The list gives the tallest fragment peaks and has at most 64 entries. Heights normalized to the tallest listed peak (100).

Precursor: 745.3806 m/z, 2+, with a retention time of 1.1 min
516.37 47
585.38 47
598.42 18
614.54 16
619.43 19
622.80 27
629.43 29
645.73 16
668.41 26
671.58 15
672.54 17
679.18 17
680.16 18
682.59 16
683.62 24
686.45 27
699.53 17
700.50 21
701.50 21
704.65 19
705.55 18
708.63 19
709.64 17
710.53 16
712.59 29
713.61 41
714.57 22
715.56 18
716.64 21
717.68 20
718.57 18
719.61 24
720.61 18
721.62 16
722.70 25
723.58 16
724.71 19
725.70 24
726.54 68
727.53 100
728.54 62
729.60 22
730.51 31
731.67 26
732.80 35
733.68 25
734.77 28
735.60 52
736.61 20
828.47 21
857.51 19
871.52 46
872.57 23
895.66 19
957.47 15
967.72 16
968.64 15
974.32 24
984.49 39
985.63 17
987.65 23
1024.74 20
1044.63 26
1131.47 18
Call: MNLM(+15.99)LQNLNNIR
P(correct): 0.98
Modified residues: oxidation on M4
Precursor error: -5.0 ppm
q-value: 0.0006
Residues the ladder does not order: M1-M4, Q6-N7, N9-R12
Fragment matches: 516.37 -> y4, 629.43 -> y5 +L, 871.52 -> y7 +QN, 984.49 -> y8 +L, 619.43 -> b5, 957.47 -> b8-NH3, 872.57 -> y7 isotope, 985.63 -> y8 isotope

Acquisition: Protein cleavage by trypsin. Spectra were acquired on LTQ Orbitrap Velos. Expect fragment mass errors of up to 0.5 m/z.